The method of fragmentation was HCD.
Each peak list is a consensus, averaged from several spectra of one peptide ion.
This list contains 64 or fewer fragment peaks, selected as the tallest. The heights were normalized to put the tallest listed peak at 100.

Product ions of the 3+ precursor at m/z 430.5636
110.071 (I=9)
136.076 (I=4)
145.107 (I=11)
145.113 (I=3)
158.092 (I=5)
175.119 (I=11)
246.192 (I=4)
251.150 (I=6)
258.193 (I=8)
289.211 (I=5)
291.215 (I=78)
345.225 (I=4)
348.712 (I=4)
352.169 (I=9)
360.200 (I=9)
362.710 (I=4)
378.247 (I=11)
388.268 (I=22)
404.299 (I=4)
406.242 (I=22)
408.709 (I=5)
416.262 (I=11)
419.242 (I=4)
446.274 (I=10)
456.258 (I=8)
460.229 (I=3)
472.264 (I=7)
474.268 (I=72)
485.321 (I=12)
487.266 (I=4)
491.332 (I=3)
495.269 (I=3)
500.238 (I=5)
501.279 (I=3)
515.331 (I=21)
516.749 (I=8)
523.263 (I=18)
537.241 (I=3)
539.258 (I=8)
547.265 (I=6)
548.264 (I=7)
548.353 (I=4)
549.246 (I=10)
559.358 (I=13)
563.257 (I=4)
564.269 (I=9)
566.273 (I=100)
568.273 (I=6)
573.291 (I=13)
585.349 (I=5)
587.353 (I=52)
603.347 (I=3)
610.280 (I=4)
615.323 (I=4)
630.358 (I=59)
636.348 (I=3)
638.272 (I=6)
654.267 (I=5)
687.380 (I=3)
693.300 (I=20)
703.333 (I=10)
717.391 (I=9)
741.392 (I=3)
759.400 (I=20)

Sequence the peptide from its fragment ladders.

Precursor: m/z 430.5636; charge: 3+; neutral mass: 1288.669 Da.

Reading the y ions from the C-terminus, with water plus a proton (19.018) as the start:
y1 291.215: +272.197 = K(+144.10)
y2 406.242: +115.027 = D
y ion 566.273: +160.031 = maybe C + G; order not shown
y ion 703.333: +137.060 = H
How far from the last y ion to MH+? 586.34 = a gap, not read here

b fragments, read from the N-terminus, starting with one proton (1.007):
b1 258.193: +257.186 = L/I with the terminal +144.10
b2 345.225: +87.032 = S
b3 474.268: +129.043 = E
b4 587.353: +113.085 = L/I

From these steps alone: [+144.1021]-LSELH(160.031 Da)DK[+144.1021]. Leu and Ile weigh the same, so both are written L.

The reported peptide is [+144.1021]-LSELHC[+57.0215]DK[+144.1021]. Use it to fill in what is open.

C[+57.0215] weighs 160.031, for the gap of 160.031.
The whole peptide comes to 1288.669 Da, against 1288.669 measured.

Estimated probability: 99%
Fragment matches: 291.215 is y1 +K[+144.1021], 406.242 is y2 +D, 566.273 is y3 +C[+57.0215], 703.333 is y4 +H, 352.169 is y4^2+, 408.709 is y5^2+ +L, 516.749 is y7^2+ +SE, 258.193 is b1 +[+144.1021]-L, 345.225 is b2 +S, 474.268 is b3 +E, 587.353 is b4 +L, 362.710 is b5^2+ +H, 500.238 is b7^2+ +C[+57.0215]D, 548.264 is y3-H2O, 549.246 is y3-NH3, 456.258 is b3-H2O, 446.274 is a3, 559.358 is a4, 251.150 is internal-LH, 110.071 is imm(H), 145.107 is cleaved tag